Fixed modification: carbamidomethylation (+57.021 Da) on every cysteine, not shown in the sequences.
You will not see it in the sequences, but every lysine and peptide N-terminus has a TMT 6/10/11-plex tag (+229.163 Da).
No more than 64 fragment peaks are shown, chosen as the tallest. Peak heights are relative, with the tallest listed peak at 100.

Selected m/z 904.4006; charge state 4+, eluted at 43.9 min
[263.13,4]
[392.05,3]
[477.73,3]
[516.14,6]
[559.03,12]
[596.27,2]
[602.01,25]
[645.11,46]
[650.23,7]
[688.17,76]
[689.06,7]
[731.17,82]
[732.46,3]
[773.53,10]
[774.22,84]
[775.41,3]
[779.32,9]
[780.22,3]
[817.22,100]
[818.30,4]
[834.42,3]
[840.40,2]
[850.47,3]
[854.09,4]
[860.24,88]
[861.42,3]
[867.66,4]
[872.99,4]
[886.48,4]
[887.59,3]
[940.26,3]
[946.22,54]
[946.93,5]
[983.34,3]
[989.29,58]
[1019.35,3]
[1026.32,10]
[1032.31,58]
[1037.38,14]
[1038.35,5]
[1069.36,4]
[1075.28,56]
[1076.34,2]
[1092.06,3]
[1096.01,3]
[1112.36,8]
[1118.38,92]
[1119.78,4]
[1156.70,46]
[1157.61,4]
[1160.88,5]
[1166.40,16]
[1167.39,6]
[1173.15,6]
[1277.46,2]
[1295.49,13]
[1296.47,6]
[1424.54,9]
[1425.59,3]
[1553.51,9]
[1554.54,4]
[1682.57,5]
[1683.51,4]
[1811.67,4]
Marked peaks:
mz,ion
817.22,b(14)³⁺
1118.38,b(21)³⁺
860.24,b(15)³⁺
774.22,b(13)³⁺
731.17,b(12)³⁺
688.17,b(11)³⁺
989.29,b(18)³⁺
1075.28,b(20)³⁺
946.22,b(17)³⁺
1156.70,b(22)³⁺
1166.40,y(9)
1037.38,y(8)
1295.49,y(10)
1026.32,y(16)-H2O²⁺ or b(19)-H2O³⁺
773.53,b(7)²⁺
779.32,y(6)
1553.51,y(12)
1424.54,y(11)
1112.36,b(21)-H2O³⁺
650.23,y(5)
1296.47,y(10) M+1
1167.39,y(9) M+1
1682.57,y(13)
1160.88,b(13)²⁺
1038.35,y(8) M+1
1554.54,y(12) M+1
263.13,y(2)
1683.51,y(13) M+1
1811.67,y(14)
1425.59,y(11) M+1
392.05,y(3)
780.22,y(6) M+1
1019.35,y(8)-H2O
1096.01,b(12)²⁺
Peptide: KKVEEEDEEEEEEEEEEEEEEDE 99%
Calculated mass: 3613.5783 Da | Mass error: -1.4 ppm | Intensity explained: 79% | Bond coverage: 13 of 22 | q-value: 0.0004 | Source protein: High mobility group protein B3 (HMGB3, O15347) | Location: 178-200 | Neutral mass: 3613.573 Da | Order taken from the database: K1-D7

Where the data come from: Source organism: Homo sapiens. Conditions of this sample: fraction: 5. Proteolytic enzyme: trypsin. Setup: Orbitrap Fusion Lumos, CID. Low-resolution MS/MS; allow 0.5 m/z on fragment masses.